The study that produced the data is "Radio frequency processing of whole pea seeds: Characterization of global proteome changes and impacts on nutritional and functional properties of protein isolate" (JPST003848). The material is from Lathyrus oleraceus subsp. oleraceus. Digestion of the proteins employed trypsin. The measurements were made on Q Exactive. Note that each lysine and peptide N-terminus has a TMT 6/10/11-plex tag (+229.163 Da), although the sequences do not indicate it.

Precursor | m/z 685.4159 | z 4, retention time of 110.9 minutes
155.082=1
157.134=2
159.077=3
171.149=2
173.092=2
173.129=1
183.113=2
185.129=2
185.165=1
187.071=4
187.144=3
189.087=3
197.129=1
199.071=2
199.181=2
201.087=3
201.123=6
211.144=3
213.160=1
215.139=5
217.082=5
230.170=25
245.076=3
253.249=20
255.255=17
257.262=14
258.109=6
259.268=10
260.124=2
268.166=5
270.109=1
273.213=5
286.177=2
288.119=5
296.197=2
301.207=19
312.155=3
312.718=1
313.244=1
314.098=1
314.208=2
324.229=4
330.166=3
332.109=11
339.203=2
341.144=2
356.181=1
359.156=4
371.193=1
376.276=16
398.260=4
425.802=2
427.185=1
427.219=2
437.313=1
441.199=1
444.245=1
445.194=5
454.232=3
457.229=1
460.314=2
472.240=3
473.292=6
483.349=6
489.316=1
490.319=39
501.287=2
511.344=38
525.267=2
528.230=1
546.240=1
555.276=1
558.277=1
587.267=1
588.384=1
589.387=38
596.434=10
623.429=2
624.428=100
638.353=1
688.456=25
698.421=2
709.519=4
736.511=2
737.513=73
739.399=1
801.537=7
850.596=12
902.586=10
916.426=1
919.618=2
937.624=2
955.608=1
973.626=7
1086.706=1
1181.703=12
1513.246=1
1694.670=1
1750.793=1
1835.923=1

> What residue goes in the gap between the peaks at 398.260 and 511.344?
A residue mass of 113.084, that of leucine or isoleucine (L/I), matches the observed gap of 113.084.

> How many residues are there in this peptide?
It has 22 residues.

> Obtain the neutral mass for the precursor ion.
2737.634 Da, which is the difference m/z − 1.00728 multiplied by 4.

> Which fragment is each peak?
376.28 = y(1); 490.32 = y(2); 589.39 = y(3); 688.46 = y(4); 801.54 = y(5); 902.59 = y(6); 973.63 = y(7); 1086.71 = y(8); 301.21 = b(1); 398.26 = b(2); 511.34 = b(3); 624.43 = b(4); 737.51 = b(5); 850.60 = b(6); 937.62 = b(7); 1181.70 = b(9); 473.29 = y(2)-NH3; 955.61 = y(7)-H2O; 919.62 = b(7)-H2O; 273.21 = a(1); 483.35 = a(3); 596.43 = a(4); 709.52 = a(5); 155.08 = internal AT-H2O; 157.13 = internal AL-CO; 159.08 = internal TG; 173.09 = internal AT; 173.13 = internal IS-CO; 183.11 = internal IS-H2O; 185.13 = internal AL; 185.17 = internal LV-CO; 187.07 = internal GE; 187.14 = internal IT-CO; 189.09 = internal SE-CO; 197.13 = internal IT-H2O; 199.07 = internal SE-H2O; 201.09 = internal EA; 201.12 = internal IS; 211.14 = internal PL; 213.16 = internal LV; 215.14 = internal IT; 217.08 = internal SE; 245.08 = internal ED; 258.11 = internal GEA; 268.17 = internal LAT-H2O; 270.11 = internal TGE-H2O; 286.18 = internal LAT; 288.12 = internal TGE; 296.20 = internal IIS-H2O; 312.16 = internal ISE-H2O; 314.10 = internal SED-H2O; 314.21 = internal IIS; 324.23 = internal PLL; 330.17 = internal ISE; 332.11 = internal SED; 359.16 = internal TGEA; 371.19 = internal GEAL; 437.31 = internal PLLI; 445.19 = internal ISED; 230.17 = tag ion

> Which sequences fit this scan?
APLLIISEDITGEALATLVVNK - 0.99

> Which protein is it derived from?
RuBisCO large subunit-binding protein subunit alpha, chloroplastic (P08926, Pisum sativum), residues 290 to 311.

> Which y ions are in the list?
y1, y2, y3, y4, y5, y6, y7 and y8.